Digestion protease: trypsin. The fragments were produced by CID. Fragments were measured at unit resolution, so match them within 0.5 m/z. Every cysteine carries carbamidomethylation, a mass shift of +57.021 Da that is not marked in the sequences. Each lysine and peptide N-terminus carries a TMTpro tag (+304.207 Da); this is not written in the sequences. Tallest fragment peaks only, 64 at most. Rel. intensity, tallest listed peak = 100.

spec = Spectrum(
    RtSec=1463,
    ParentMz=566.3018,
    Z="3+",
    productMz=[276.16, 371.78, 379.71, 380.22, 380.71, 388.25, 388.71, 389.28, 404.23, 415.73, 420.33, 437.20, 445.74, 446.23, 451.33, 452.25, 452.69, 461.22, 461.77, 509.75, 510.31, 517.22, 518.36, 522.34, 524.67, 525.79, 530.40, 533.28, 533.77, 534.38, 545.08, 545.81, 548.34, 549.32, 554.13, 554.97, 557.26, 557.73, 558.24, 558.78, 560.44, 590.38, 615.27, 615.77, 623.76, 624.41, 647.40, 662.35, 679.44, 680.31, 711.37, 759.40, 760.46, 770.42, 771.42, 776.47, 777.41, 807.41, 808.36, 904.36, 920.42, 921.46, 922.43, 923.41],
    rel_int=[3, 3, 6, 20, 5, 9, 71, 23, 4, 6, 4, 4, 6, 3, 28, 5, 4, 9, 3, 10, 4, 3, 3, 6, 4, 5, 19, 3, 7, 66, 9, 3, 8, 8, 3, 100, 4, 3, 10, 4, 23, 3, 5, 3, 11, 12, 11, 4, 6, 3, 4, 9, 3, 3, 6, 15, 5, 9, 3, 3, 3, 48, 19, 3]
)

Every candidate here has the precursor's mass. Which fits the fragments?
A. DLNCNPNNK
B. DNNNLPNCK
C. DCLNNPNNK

A (DLNCNPNNK). Matched b and y ions: 11 for A, 4 for B and 8 for C.

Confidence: 99%
Interpreted peaks: y1 (451.33), y3 (679.44), y4 (776.47), y4 2+ (388.71), y5 2+ (445.74), y6 2+ (525.79), b1 (420.33), b2 (533.28), b3 (647.40), b4 (807.41), b4 2+ (404.23), b5 (921.46), b5 2+ (461.22), b6 2+ (509.75), b8 2+ (623.76), y2-NH3 (548.34), y3-NH3 (662.35), y4-NH3 (759.40), b7-H2O 2+ or b7-NH3 2+ (558.24), p-H2O 3+ (560.44), y3 13C (680.31), y4-NH3 13C (760.46), y4 13C (777.41), b4 13C (808.36), b5 13C (922.43)